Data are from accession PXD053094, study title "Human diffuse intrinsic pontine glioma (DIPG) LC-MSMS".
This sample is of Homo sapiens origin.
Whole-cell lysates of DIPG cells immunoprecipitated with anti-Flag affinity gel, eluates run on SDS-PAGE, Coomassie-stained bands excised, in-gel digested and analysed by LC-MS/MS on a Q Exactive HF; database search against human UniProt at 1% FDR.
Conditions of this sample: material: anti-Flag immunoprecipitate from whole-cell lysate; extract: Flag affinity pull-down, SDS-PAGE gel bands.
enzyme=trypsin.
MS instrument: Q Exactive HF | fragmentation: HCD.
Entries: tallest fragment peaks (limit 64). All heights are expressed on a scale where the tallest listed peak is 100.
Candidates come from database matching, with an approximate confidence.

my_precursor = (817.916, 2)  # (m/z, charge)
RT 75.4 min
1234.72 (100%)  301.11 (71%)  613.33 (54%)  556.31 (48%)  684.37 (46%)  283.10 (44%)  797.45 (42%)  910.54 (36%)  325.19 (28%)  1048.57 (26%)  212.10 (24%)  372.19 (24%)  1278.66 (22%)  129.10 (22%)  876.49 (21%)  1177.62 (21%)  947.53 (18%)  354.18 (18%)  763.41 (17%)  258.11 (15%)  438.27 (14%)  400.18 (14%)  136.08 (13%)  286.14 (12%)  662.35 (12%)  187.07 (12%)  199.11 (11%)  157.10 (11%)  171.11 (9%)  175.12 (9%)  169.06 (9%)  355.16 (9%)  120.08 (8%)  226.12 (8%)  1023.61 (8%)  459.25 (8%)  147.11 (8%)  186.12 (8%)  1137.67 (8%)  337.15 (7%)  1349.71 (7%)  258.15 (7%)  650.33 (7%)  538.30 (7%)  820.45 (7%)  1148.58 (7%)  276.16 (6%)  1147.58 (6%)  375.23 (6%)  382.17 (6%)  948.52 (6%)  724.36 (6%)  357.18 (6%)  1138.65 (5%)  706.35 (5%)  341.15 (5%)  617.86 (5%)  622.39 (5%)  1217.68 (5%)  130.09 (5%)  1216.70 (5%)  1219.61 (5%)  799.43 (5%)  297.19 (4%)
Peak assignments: 147.11 [y1 +K]; 276.16 [y2 +E]; 375.23 [y3 +V]; 662.35 [y5 +C[Propionamide]L]; 763.41 [y6 +T]; 876.49 [y7 +L]; 947.53 [y8 +A]; 1048.57 [y9 +T]; 1177.62 [y10 +E]; 1278.66 [y11 +T]; 1349.71 [y12 +A]; 157.10 [b2 +VG]; 286.14 [b3 +E]; 357.18 [b4 +A]; 130.09 [y1-NH3]; 129.10 [a2]; 258.15 [a3]; 258.11 [internal GEA]
Sequence: VGEATETALTC[Propionamide]LVEK
Estimated probability: 75%
Other possibilities: something unlisted, probability 25%